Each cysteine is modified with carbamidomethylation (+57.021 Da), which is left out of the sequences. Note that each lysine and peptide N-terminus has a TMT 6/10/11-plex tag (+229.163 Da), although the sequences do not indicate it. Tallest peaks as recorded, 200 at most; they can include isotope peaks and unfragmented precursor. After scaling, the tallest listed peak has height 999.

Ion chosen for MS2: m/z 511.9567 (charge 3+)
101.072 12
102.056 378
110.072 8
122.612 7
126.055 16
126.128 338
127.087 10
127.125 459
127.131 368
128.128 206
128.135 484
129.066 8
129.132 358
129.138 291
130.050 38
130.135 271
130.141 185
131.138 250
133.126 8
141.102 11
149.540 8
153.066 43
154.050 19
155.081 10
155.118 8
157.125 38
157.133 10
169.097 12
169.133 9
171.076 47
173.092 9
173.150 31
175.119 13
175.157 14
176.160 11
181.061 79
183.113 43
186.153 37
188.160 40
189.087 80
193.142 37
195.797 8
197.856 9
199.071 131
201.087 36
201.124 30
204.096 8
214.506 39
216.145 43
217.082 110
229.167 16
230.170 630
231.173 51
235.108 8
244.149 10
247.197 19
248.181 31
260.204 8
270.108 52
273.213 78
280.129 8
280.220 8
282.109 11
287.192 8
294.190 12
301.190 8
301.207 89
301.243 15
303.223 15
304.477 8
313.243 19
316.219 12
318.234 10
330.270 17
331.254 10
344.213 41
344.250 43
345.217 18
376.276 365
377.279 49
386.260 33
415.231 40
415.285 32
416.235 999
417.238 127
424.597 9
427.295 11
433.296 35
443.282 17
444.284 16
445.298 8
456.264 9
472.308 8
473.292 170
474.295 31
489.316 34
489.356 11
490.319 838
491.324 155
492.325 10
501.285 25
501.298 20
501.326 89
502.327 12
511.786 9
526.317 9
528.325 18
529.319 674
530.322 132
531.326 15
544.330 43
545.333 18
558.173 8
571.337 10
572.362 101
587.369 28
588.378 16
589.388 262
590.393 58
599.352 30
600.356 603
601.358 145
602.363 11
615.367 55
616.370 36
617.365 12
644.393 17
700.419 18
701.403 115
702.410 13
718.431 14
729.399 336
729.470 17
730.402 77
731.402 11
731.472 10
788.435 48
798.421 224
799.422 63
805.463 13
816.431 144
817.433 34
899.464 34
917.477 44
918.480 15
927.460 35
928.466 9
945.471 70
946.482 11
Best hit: ADIAESQ[Deamidated]VNK
ID confidence: high
Alternatives: none close
Calculated mass: 1532.8452 Da
Error: +2.0 ppm
Bonds covered: 9 of 9
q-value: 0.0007
Neutral mass: 1532.848 Da
Stretches of unproven order: none
Explained peaks: immonium E 102.056; reporter 126.128; reporter 127.125; reporter 127.131; reporter 128.128; reporter 128.135; reporter 129.132; reporter 129.138; reporter 130.135; reporter 130.141; reporter 131.138; internal-AE-CO 173.092; internal-ES-CO 189.087; internal-ES-H2O 199.071; internal-AE 201.087; internal-ES 217.082; cleaved tag 230.170; cleaved tag iso1 231.173; a_1 273.213; b_1 301.207; y_1 376.276; y_1 iso1 377.279; b_2 416.235; b_2 iso1 417.238; y_2-H2O 472.308; y_2-NH3 473.292; y_2-NH3 iso1 474.295; y_2 490.319; y_2 iso1 491.324; y_2 iso2 492.325; a_3 501.326; a_3 iso1 502.327; b_3 529.319; b_3 iso1 530.322; b_3 iso2 531.326; y_3-NH3 572.362; y_3 589.388; y_3 iso1 590.393; b_4 600.356; b_4 iso1 601.358; b_4 iso2 602.363; y_4-H2O 700.419; y_4-NH3 701.403; y_4-NH3 iso1 702.410; y_4 718.431; b_5 729.399; b_5 iso1 730.402; b_5 iso2 731.402; y_5-NH3 788.435; b_6-H2O 798.421; b_6-H2O iso1 799.422; y_5 805.463; b_6 816.431; b_6 iso1 817.433; y_6-NH3 917.477; y_6-NH3 iso1 918.480; b_7-H2O 927.460; b_7-H2O iso1 928.466; b_7 945.471; b_7 iso1 946.482

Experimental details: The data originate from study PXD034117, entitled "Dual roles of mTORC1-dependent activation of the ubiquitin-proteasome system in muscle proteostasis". Derived from Mus musculus. Conditions of this sample: material: skeletal muscle. The protease used was trypsin. The experiment used Q Exactive HF as its mass spectrometer.